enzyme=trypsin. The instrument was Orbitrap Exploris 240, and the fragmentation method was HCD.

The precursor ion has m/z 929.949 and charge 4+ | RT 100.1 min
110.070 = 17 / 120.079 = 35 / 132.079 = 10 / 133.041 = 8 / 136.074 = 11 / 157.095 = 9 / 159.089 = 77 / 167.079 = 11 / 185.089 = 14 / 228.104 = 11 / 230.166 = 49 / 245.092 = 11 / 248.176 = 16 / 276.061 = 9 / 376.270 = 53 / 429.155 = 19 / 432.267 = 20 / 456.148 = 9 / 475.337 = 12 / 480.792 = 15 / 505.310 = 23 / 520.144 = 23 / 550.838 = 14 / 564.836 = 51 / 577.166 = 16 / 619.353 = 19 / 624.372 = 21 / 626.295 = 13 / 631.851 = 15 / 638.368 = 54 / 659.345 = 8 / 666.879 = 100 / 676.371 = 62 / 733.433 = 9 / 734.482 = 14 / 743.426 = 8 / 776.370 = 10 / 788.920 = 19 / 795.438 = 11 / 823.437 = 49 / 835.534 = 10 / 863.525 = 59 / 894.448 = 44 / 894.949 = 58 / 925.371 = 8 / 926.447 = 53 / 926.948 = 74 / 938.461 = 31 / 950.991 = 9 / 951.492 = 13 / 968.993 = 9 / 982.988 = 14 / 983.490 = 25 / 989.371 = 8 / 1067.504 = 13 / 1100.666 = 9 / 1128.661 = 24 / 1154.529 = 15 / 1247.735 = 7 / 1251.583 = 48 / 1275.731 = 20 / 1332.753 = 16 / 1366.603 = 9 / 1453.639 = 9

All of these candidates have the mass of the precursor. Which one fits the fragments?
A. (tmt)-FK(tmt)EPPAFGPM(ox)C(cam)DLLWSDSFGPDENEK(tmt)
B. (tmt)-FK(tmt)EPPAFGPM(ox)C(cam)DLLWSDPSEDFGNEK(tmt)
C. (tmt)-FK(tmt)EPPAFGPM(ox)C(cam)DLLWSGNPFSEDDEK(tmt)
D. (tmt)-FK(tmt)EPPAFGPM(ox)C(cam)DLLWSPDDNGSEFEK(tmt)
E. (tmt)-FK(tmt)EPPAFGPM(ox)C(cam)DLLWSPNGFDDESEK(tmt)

Option B, (tmt)-FK(tmt)EPPAFGPM(ox)C(cam)DLLWSDPSEDFGNEK(tmt). Count of matched b and y ions: 18 for A, 22 for B, 15 for C, 15 for D and 15 for E.

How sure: 0.99
What each peak is: b8^2 = 666.879, immonium W = 159.089, b12^2 M+1 = 926.948, y4 = 676.371, b3 = 863.525, b7^2 = 638.368, b12^2 = 926.447, y1 = 376.270, b6^2 = 564.836, whole tag = 230.166, y5 = 823.437, y9 = 1251.583, immonium F = 120.079, y6 = 938.461, b13^2 M+1 = 983.490, b6 = 1128.661, y2 = 505.310, int. PM(ox)C(cam)D = 520.144, b7 = 1275.731, b3^2 = 432.267, int. DPSE = 429.155, b10^2 = 788.920, y3 = 619.353, b8 = 1332.753, b4^2 = 480.792, y8 = 1154.529, b2 = 734.482, b13^2 = 982.988, int. PS = 185.089, y9^2 = 626.295, y7 = 1067.504, int. PM(ox) = 245.092, int. PS-H2O = 167.079, a3 = 835.534, y11 = 1453.639, a6 = 1100.666, y10 = 1366.603, int. PS-CO = 157.095, int. C(cam)D = 276.061, immonium C(cam) = 133.041, y4-NH3 = 659.345, a7 = 1247.735